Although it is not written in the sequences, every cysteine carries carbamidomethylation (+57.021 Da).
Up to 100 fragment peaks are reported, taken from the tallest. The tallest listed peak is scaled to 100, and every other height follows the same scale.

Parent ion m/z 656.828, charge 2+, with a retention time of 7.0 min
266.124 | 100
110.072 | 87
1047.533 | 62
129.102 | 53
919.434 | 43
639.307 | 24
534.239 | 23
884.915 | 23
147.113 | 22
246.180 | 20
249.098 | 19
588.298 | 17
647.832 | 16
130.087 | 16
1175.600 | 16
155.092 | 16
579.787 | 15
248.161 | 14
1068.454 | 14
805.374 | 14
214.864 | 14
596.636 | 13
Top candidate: HQKVDDTNEVK - near certain, 99%
Mods: none | Formula: C54H89N17O21 | Calculated mass: 1311.6419 Da | Share of listed intensity explained: 77% | Bond coverage: 5 of 10 | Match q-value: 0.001 | Species: Nasonia vitripennis | Neutral mass: 1311.641 Da | Order taken from the database: V4-E9
What each peak is: 147.113 = y1; 246.180 = y2; 919.434 = y8; 1047.533 = y9; 1175.600 = y10; 588.298 = y10²⁺; 266.124 = b2; 534.239 = b9²⁺; 129.102 = y1-H2O; 130.087 = y1-NH3; 579.787 = y10-NH3²⁺; 249.098 = b2-NH3; 110.072 = immonium H

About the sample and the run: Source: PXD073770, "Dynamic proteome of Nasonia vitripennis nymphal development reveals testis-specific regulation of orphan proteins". Taxon: Nasonia vitripennis. Peptides were generated by digestion with trypsin. Instrument of acquisition: Q Exactive HF.